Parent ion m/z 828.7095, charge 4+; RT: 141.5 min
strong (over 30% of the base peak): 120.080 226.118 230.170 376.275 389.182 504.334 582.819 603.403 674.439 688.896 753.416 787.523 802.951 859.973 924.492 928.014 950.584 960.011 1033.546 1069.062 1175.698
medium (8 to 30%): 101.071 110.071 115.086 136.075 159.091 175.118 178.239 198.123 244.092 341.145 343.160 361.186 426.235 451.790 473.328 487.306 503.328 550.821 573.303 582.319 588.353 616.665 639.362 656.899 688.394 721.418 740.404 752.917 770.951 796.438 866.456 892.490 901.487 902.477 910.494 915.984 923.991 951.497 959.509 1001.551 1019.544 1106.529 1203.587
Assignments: 376.275 -> y1+; 504.334 -> y2+; 603.403 -> y3+; 674.439 -> y4+; 787.523 -> y5+; 950.584 -> y6+; 1175.698 -> y8+; 588.353 -> y8++; 451.790 -> b4++; 582.819 -> b6++; 639.362 -> b7++; 688.896 -> b8++; 753.416 -> b9++; 802.951 -> b10++; 859.973 -> b11++; 924.492 -> b12++; 960.011 -> b13++; 1033.546 -> b14++; 1069.062 -> b15++; 487.306 -> y2-NH3+; 959.509 -> y15-H2O++; 915.984 -> b12-NH3++; 951.497 -> b13-NH3++; 198.123 -> internal-PQ-CO; 226.118 -> internal-PQ; 244.092 -> internal-NE; 343.160 -> internal-EVN; 389.182 -> internal-PQY; 573.303 -> internal-PQYLA; 101.071 -> Imm-Q; 120.080 -> Imm-F; 136.075 -> Imm-Y; 230.170 -> cleaved tag
Best match: [TMT6plex]-SLK[TMT6plex]DM[Oxidation]DLVEVNEAFAPQYLAVQK[TMT6plex]
Certainty: very strong
Calculated mass: 3310.8092 Da | Error: -0.1 ppm | Intensity explained: 75% | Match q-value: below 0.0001 | Source protein: Acetyl-CoA acyltransferase 2 (ACAA2, A0ABI7Y556)

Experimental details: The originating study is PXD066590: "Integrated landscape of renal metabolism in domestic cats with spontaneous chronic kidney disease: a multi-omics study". The sample under study is from Felis catus. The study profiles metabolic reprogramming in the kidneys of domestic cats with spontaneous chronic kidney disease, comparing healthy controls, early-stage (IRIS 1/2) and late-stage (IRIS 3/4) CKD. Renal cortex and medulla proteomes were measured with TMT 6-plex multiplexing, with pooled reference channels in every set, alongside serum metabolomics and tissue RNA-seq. Digested with trypsin. The instrument was Orbitrap Fusion Lumos.